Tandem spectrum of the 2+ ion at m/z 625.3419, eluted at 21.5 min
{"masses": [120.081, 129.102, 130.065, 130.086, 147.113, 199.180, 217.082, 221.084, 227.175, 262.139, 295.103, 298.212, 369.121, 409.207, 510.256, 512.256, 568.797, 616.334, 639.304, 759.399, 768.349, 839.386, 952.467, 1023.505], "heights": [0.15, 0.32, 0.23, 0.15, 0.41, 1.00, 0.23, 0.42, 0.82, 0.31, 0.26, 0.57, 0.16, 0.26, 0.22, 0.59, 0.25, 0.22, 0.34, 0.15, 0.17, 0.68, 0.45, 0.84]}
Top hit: LLALAEPTSNAK + a sodium ion in place of a proton (+21.982 Da) (site open) 0.90
Neutral mass: 1248.669 Da
Assignments: 147.113 [y1] | 768.349 [y7] | 839.386 [y8] | 952.467 [y9] | 1023.505 [y10] | 512.256 [y10(2+)] | 568.797 [y11(2+)] | 227.175 [b2] | 298.212 [b3] | 129.102 [y1-18] | 130.086 [y1-17] | 199.180 [a2] | 616.334 [parent-18(2+)]

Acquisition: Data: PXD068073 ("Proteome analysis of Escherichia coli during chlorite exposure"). Sample species: Escherichia coli. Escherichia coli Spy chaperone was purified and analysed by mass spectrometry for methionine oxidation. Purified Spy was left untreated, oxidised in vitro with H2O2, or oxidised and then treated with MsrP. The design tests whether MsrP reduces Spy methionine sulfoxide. Protease: trypsin. The mass spectrometer was Orbitrap Astral.